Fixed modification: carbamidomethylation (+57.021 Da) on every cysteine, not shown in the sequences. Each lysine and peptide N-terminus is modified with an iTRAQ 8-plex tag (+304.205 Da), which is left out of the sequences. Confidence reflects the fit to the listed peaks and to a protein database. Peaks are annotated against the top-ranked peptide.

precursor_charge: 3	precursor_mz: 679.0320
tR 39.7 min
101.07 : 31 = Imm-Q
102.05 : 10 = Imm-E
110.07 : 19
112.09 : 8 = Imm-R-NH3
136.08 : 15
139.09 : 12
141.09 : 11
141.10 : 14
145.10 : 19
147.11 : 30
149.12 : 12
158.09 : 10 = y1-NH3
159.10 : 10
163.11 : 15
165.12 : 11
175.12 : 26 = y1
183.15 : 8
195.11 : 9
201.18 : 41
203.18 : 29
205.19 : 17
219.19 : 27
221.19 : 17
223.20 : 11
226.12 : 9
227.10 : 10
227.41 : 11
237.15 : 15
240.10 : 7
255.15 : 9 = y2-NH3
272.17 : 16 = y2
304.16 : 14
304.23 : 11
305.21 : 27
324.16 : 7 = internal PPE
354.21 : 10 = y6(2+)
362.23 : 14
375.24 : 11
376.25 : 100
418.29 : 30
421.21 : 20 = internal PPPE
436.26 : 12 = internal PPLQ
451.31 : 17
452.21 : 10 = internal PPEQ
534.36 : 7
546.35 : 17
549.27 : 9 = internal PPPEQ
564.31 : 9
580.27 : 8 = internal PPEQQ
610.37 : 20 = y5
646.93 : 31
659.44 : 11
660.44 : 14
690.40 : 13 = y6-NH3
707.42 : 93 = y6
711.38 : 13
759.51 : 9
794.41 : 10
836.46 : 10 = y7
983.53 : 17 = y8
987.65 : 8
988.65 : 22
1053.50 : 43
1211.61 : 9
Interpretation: APPPEQQFEPPLQPR
Est. probability: 0.99
Modifications: only the fixed ones
Error: -4.9 ppm
Matched intensity: 29%
Backbone bonds with an ion: 6 of 14
Species: Capra hircus
Neutral mass: 2034.074 Da
Order taken from the database: A1-Q7, P11-Q13

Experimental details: This sample is of Capra hircus origin. The sample: strain: Anhui white goat; material: ovary; itraq mix: prepubertal and pubertal ovaries. Proteins were subjected to digestion with trypsin. MS used: Q Exactive HF.